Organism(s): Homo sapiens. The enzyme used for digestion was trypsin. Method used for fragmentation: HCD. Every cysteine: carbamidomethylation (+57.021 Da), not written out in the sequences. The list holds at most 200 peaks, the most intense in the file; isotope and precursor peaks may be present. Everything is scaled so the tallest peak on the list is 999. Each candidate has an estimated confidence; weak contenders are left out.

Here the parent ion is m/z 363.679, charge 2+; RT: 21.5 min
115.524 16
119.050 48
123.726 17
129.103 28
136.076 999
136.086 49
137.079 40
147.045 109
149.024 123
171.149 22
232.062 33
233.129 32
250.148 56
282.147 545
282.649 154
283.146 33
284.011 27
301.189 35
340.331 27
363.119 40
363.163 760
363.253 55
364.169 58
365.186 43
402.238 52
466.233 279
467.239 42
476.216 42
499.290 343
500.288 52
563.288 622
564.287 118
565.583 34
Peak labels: y(1)-H2O (129.103); Imm-Y (136.076); Imm-Y 13C (137.079); a(2) (233.129); y(5)-CH4SO++ (250.148); y(5)++ (282.147); y(5)++ 13C (282.649); y(3)-CH4SO (301.189); y(4) (466.233); y(4) 13C (467.239); y(5)-CH4SO (499.290); y(5) (563.288); y(5) 13C (564.287)
Suggested sequence: YPTM[Oxidation]AK
Estimated confidence: more likely than not
Other candidates: none
Precursor neutral mass: 725.343 Da